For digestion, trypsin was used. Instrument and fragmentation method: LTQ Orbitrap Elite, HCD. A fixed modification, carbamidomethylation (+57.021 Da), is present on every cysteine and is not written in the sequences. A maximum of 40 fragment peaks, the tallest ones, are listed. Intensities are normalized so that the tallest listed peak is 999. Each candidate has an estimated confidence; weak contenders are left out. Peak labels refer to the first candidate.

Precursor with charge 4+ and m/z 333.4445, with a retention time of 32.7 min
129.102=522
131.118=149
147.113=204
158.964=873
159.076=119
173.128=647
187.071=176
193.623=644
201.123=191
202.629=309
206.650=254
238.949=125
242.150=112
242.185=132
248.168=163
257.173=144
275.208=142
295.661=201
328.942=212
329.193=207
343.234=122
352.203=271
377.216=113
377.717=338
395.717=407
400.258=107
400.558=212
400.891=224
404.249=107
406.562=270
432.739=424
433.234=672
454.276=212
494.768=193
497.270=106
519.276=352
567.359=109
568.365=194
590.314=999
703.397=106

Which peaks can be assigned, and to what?
147.11 = y1 +K, 275.21 = y2 +K, 404.25 = y3 +E, 202.63 = y3²⁺, 519.28 = y4 +D, 590.31 = y5 +A, 295.66 = y5²⁺, 703.40 = y6 +L, 352.20 = y6²⁺, 395.72 = y7²⁺ +S, 494.77 = y9²⁺ +PT, 406.56 = y11³⁺ +KT, 242.19 = b2 +IK, 343.23 = b3 +T, 129.10 = y1-H2O, 193.62 = y3-H2O²⁺, 328.94 = prec-H2O⁴⁺, 159.08 = internal AD-CO, 173.13 = internal SL-CO, 187.07 = internal AD, 201.12 = internal SL, 329.19 = prec-H2O⁴⁺+i

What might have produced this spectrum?
- IKTPTSLADEKK, probability 0.99